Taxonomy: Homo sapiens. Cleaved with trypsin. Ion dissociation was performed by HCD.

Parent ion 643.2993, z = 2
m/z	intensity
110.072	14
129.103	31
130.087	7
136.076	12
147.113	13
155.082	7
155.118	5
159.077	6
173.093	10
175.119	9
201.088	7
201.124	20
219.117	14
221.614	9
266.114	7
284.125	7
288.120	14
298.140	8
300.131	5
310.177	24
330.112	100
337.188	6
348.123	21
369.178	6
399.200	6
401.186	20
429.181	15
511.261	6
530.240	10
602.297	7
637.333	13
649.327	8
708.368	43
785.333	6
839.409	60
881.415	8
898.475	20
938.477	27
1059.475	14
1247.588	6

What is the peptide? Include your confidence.
EAM[+15.9949]VMANNVYK (very high)

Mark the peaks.
* 147.113 = y1
* 310.177 = y2
* 637.333 = y5
* 708.368 = y6
* 839.409 = y7
* 938.477 = y8
* 201.088 = b2
* 348.123 = b3
* 129.103 = y1-H2O
* 130.087 = y1-NH3
* 284.125 = b3-CH4SO
* 330.112 = b3-H2O
* 429.181 = b4-H2O
* 173.093 = a2
* 300.131 = ANN internal
* 399.200 = ANNV internal
* 136.076 = immonium Y

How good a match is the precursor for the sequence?
The error is -0.2 ppm, given a calculated m/z of 643.2994.

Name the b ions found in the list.
b2 and b3.

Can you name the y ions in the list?
y1, y2, y5, y6, y7 and y8.

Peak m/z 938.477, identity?
The peak at m/z 938.477 is assigned to y8, which represents the last 8 residues (VMANNVYK), charge 1+.